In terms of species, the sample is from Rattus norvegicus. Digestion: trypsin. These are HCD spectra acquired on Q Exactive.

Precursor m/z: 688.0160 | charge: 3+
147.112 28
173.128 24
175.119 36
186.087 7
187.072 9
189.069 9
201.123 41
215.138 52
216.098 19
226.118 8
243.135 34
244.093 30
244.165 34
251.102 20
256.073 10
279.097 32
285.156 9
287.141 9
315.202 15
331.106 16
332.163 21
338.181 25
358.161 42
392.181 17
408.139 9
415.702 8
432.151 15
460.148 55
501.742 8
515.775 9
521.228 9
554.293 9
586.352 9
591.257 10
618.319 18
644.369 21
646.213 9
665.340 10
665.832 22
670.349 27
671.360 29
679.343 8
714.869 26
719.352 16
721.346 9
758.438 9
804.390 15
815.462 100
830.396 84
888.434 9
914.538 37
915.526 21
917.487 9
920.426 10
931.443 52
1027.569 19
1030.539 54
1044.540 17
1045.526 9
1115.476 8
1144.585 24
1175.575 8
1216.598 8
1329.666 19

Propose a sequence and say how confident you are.
LEDYIVNANPTLKEEGEK [99%]

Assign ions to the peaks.
147.11 = y(1), 591.26 = y(5), 719.35 = y(6), 1030.54 = y(9), 515.78 = y(9)++, 1144.59 = y(10), 1329.67 = y(12), 665.34 = y(12)++, 714.87 = y(13)++, 243.14 = b(2), 358.16 = b(3), 521.23 = b(4), 830.40 = b(7)-NH3, 215.14 = a(2), 285.16 = VNA internal, 392.18 = DYI internal, 408.14 = EDY internal

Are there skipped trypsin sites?
Missed sites: 1, after K13.

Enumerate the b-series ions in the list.
b2, b3 and b4.

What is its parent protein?
Similar to expressed sequence AW413625 (Predicted) (Fam111a, A6I0E1), residues 291 to 308.